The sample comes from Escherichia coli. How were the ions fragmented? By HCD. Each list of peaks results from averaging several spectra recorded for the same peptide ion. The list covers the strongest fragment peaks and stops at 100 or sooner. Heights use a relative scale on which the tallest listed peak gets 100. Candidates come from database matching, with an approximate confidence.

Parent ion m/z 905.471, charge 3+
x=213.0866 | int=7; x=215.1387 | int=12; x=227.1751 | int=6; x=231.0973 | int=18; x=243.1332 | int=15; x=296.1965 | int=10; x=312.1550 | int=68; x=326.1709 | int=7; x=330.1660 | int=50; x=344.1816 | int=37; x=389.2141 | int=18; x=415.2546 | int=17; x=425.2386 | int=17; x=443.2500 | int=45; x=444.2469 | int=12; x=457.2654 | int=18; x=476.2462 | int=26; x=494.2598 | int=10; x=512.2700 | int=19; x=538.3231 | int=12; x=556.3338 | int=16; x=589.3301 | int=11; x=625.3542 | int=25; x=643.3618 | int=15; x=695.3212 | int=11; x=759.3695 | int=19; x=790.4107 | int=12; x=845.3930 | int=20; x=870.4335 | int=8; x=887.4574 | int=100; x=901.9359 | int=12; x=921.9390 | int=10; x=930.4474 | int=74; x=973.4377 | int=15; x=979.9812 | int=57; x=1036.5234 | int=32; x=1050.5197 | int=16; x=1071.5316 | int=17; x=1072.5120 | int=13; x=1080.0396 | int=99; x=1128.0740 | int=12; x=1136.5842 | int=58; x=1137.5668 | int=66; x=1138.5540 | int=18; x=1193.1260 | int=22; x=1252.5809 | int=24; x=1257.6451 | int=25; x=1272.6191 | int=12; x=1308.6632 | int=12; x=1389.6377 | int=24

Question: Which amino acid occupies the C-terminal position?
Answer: It is lysine (K).

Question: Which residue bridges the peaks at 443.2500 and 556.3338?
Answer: The gap amounts to 113.0838; the matching residue is leucine or isoleucine (L/I) at residue mass 113.0841.

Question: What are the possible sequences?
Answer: VTELLSLVGLGDKHDSYPSNLSGGQK
ID confidence: 0.99
Could also be: nothing close

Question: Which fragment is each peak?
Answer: 213.0866: int TE-H2O; 215.1387: int EL-CO; 227.1751: int LL; 231.0973: int TE; 243.1332: int EL; 312.1550: b3-H2O; 326.1709: int TEL-H2O; 330.1660: b3; 344.1816: int TEL; 389.2141: y4; 415.2546: a4; 425.2386: b4-H2O; 443.2500: b4; 444.2469: b4 M+1; 457.2654: int TELL; 476.2462: y5; 538.3231: b5-H2O; 556.3338: b5; 589.3301: y6; 625.3542: b6-H2O; 643.3618: b6; 695.3212: y13 2+; 759.3695: y14 2+; 790.4107: y8; 845.3930: y16 2+; 870.4335: y9-NH3; 887.4574: y9; 901.9359: y17 2+; 921.9390: y18-NH3 2+; 930.4474: y18 2+; 979.9812: y19 2+; 1036.5234: y20 2+; 1050.5197: y10; 1071.5316: y21-NH3 2+; 1080.0396: y21 2+; 1128.0740: y22-NH3 2+; 1136.5842: y22 2+; 1193.1260: y23 2+; 1252.5809: y12; 1257.6451: y24 2+; 1389.6377: y13

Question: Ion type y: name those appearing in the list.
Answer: y4, y5, y6, y8, y9, y10, y12, y13, y14, y16, y17, y18, y19, y20, y21, y22, y23 and y24.